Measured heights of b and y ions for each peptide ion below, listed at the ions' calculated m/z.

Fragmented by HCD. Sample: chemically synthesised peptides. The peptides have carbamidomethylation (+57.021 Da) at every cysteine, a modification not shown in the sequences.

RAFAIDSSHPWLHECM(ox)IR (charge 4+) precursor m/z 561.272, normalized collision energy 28
- Mz=175.1190; i=100; id=y1
- Mz=419.8671; i=50; id=y9^3
- Mz=431.1889; i=100; id=y6^2
- Mz=446.2510; i=300; id=b4
- Mz=465.5534; i=50; id=y10^3
- Mz=487.7310; i=50; id=y7^2
- Mz=493.2462; i=200; id=b9^2
- Mz=506.9249; i=100; id=b13^3
- Mz=523.5748; i=200; id=y12^3
- Mz=549.9391; i=150; id=b14^3
- Mz=559.3351; i=150; id=b5
- Mz=595.2690; i=100; id=y4
- Mz=629.2970; i=1000; id=y9^2
- Mz=634.8122; i=100; id=b11^2
- Mz=674.3621; i=350; id=b6
- Mz=691.3542; i=300; id=b12^2
- Mz=697.8265; i=100; id=y10^2
- Mz=724.3116; i=200; id=y5
- Mz=759.8837; i=100; id=b13^2
- Mz=784.8585; i=100; id=y12^2
- Mz=842.3719; i=150; id=y13^2
- Mz=848.4261; i=350; id=b8
- Mz=861.3705; i=50; id=y6

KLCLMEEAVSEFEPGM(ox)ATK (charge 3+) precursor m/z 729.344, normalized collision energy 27
- Mz=147.1128; i=40; id=y1
- Mz=242.1863; i=10; id=b2
- Mz=248.1605; i=30; id=y2
- Mz=310.6573; i=130; id=y6^2
- Mz=319.1976; i=40; id=y3
- Mz=388.1957; i=20; id=b6^2
- Mz=402.2169; i=30; id=b3
- Mz=448.7128; i=30; id=y8^2
- Mz=452.7170; i=80; id=b7^2
- Mz=488.2355; i=140; id=b8^2
- Mz=515.3010; i=40; id=b4
- Mz=523.2545; i=50; id=y5
- Mz=537.7698; i=40; id=b9^2
- Mz=556.7501; i=20; id=y10^2
- Mz=581.2858; i=70; id=b10^2
- Mz=620.3073; i=1000; id=y6
- Mz=645.8071; i=20; id=b11^2
- Mz=646.3415; i=70; id=b5
- Mz=719.3412; i=20; id=b12^2
- Mz=749.3498; i=220; id=y7
- Mz=775.3841; i=80; id=b6
- Mz=896.4182; i=390; id=y8
- Mz=904.4267; i=230; id=b7
- Mz=975.4638; i=570; id=b8
- Mz=1025.4608; i=130; id=y9
- Mz=1074.5322; i=240; id=b9
- Mz=1112.4928; i=320; id=y10
- Mz=1161.5642; i=50; id=b10
- Mz=1211.5613; i=30; id=y11
- Mz=1290.6068; i=130; id=b11
- Mz=1437.6753; i=20; id=b12
- Mz=1566.7179; i=30; id=b13

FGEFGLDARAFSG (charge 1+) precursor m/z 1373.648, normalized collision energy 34
- Mz=205.0972; i=30; id=b2
- Mz=334.1397; i=60; id=b3
- Mz=481.2082; i=20; id=b4
- Mz=537.2780; i=40; id=y5
- Mz=538.2296; i=20; id=b5
- Mz=608.3151; i=1000; id=y6
- Mz=651.3137; i=20; id=b6
- Mz=723.3420; i=40; id=y7
- Mz=766.3406; i=20; id=b7
- Mz=836.4261; i=20; id=y8
- Mz=893.4476; i=20; id=y9
- Mz=993.4789; i=80; id=b9
- Mz=1040.5160; i=130; id=y10
- Mz=1169.5586; i=20; id=y11
- Mz=1226.5801; i=20; id=y12
- Mz=1298.6165; i=20; id=b12

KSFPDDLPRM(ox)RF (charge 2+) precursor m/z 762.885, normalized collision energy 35
- Mz=166.0863; i=242; id=y1
- Mz=216.1343; i=177; id=b2
- Mz=322.1874; i=113; id=y2
- Mz=363.2027; i=484; id=b3
- Mz=418.2340; i=226; id=y6^2
- Mz=469.2228; i=65; id=y3
- Mz=475.7475; i=306; id=y7^2
- Mz=575.2824; i=435; id=b5
- Mz=581.7873; i=161; id=y9^2
- Mz=655.3215; i=81; id=y10^2
- Mz=680.3455; i=210; id=b11^2
- Mz=690.3093; i=1000; id=b6
- Mz=722.3766; i=887; id=y5
- Mz=803.3934; i=113; id=b7
- Mz=835.4607; i=194; id=y6
- Mz=950.4877; i=97; id=y7
- Mz=1056.5472; i=177; id=b9

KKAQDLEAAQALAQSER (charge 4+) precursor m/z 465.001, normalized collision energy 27
- Mz=129.1022; i=40; id=b2^2
- Mz=175.1190; i=80; id=y1
- Mz=260.1297; i=30; id=y4^2
- Mz=295.6483; i=60; id=y5^2
- Mz=304.1616; i=30; id=y2
- Mz=319.1784; i=20; id=b9^3
- Mz=352.1903; i=50; id=y6^2
- Mz=361.8646; i=60; id=b10^3
- Mz=385.5436; i=70; id=b11^3
- Mz=391.1936; i=270; id=y3
- Mz=407.2269; i=30; id=b7^2
- Mz=442.7455; i=230; id=b8^2
- Mz=478.2640; i=270; id=b9^2
- Mz=519.2521; i=530; id=y4
- Mz=542.2933; i=520; id=b10^2
- Mz=571.3198; i=30; id=b5
- Mz=577.8118; i=780; id=b11^2
- Mz=590.2892; i=1000; id=y5
- Mz=634.3539; i=130; id=b12^2
- Mz=669.8724; i=30; id=b13^2
- Mz=684.4039; i=30; id=b6
- Mz=703.3734; i=220; id=y6
- Mz=774.4105; i=140; id=y7
- Mz=813.4465; i=10; id=b7
- Mz=884.4836; i=50; id=b8
- Mz=955.5208; i=60; id=b9

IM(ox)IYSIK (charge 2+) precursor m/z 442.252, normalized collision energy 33
- Mz=147.1128; i=510; id=y1
- Mz=260.1969; i=240; id=y2
- Mz=261.1267; i=640; id=b2
- Mz=347.2289; i=540; id=y3
- Mz=374.2108; i=130; id=b3
- Mz=385.7095; i=50; id=y6^2
- Mz=510.2922; i=540; id=y4
- Mz=537.2741; i=10; id=b4
- Mz=623.3763; i=1000; id=y5
- Mz=770.4117; i=700; id=y6

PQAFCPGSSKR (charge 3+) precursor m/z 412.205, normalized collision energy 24
- Mz=175.1190; i=80; id=y1
- Mz=195.6266; i=10; id=y3^2
- Mz=226.1186; i=280; id=b2
- Mz=239.1426; i=40; id=y4^2
- Mz=297.1557; i=170; id=b3
- Mz=303.2139; i=20; id=y2
- Mz=316.1797; i=550; id=y6^2
- Mz=390.2459; i=130; id=y3
- Mz=396.1951; i=250; id=y7^2
- Mz=444.2242; i=310; id=b4
- Mz=469.7293; i=80; id=y8^2
- Mz=477.2780; i=300; id=y4
- Mz=505.2478; i=440; id=y9^2
- Mz=534.2994; i=370; id=y5
- Mz=569.2771; i=190; id=y10^2
- Mz=604.2548; i=270; id=b5
- Mz=631.3522; i=1000; id=y6
- Mz=758.3290; i=10; id=b7
- Mz=791.3829; i=100; id=y7
- Mz=938.4512; i=40; id=y8

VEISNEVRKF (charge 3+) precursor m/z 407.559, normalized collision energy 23
- Mz=166.0863; i=20; id=y1
- Mz=229.1183; i=190; id=b2
- Mz=275.1790; i=10; id=y4^2
- Mz=396.7218; i=40; id=y6^2
- Mz=440.2378; i=240; id=y7^2
- Mz=450.2823; i=20; id=y3
- Mz=496.7798; i=1000; id=y8^2
- Mz=549.3508; i=30; id=y4
- Mz=561.3011; i=630; id=y9^2
- Mz=678.3933; i=20; id=y5
- Mz=792.4363; i=30; id=y6
- Mz=879.4683; i=60; id=y7

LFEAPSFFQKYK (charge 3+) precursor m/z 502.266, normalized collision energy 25
- Mz=147.1128; i=50; id=y1
- Mz=261.1598; i=350; id=b2
- Mz=310.1761; i=50; id=y2
- Mz=357.2027; i=20; id=y5^2
- Mz=390.2024; i=50; id=b3
- Mz=430.7369; i=20; id=y6^2
- Mz=438.2711; i=30; id=y3
- Mz=461.2395; i=30; id=b4
- Mz=474.2529; i=20; id=y7^2
- Mz=522.7793; i=1000; id=y8^2
- Mz=558.2922; i=480; id=b5
- Mz=566.3297; i=50; id=y4
- Mz=622.8192; i=970; id=y10^2
- Mz=696.3533; i=580; id=y11^2
- Mz=713.3981; i=70; id=y5
- Mz=860.4665; i=30; id=y6
- Mz=947.4985; i=40; id=y7
- Mz=1044.5513; i=120; id=y8
- Mz=1115.5884; i=20; id=y9

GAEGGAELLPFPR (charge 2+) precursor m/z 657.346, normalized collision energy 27
- Mz=129.0659; i=140; id=b2
- Mz=258.1085; i=60; id=b3
- Mz=272.1717; i=140; id=y2
- Mz=315.1299; i=60; id=b4
- Mz=372.1514; i=40; id=b5
- Mz=419.2401; i=50; id=y3
- Mz=443.1885; i=60; id=b6
- Mz=516.2929; i=1000; id=y4
- Mz=572.2311; i=60; id=b7
- Mz=593.3168; i=30; id=y11^2
- Mz=629.3770; i=390; id=y5
- Mz=685.3151; i=130; id=b8
- Mz=742.4610; i=300; id=y6
- Mz=798.3992; i=120; id=b9
- Mz=871.5036; i=320; id=y7
- Mz=942.5407; i=140; id=y8
- Mz=999.5622; i=180; id=y9
- Mz=1042.5204; i=20; id=b11
- Mz=1056.5836; i=340; id=y10
- Mz=1185.6262; i=30; id=y11

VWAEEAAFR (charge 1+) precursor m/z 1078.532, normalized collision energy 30
- Mz=175.1190; i=1000; id=y1
- Mz=286.1550; i=300; id=b2
- Mz=322.1874; i=160; id=y2
- Mz=357.1921; i=230; id=b3
- Mz=393.2245; i=200; id=y3
- Mz=464.2616; i=870; id=y4
- Mz=486.2347; i=200; id=b4
- Mz=593.3042; i=600; id=y5
- Mz=615.2773; i=190; id=b5
- Mz=686.3144; i=280; id=b6
- Mz=757.3515; i=290; id=b7

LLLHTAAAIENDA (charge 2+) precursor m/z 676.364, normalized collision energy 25
- Mz=205.0819; i=270; id=y2
- Mz=227.1754; i=70; id=b2
- Mz=319.1248; i=320; id=y3
- Mz=396.2423; i=90; id=b8^2
- Mz=448.1674; i=250; id=y4
- Mz=452.7844; i=130; id=b9^2
- Mz=477.3184; i=60; id=b4
- Mz=517.3057; i=160; id=b10^2
- Mz=561.2515; i=100; id=y5
- Mz=574.3271; i=80; id=b11^2
- Mz=578.3661; i=70; id=b5
- Mz=631.8406; i=330; id=b12^2
- Mz=649.4032; i=130; id=b6
- Mz=703.3257; i=10; id=y7
- Mz=720.4403; i=300; id=b7
- Mz=791.4774; i=1000; id=b8
- Mz=904.5615; i=960; id=b9
- Mz=1012.4694; i=10; id=y10
- Mz=1033.6040; i=490; id=b10
- Mz=1125.5535; i=30; id=y11
- Mz=1147.6470; i=100; id=b11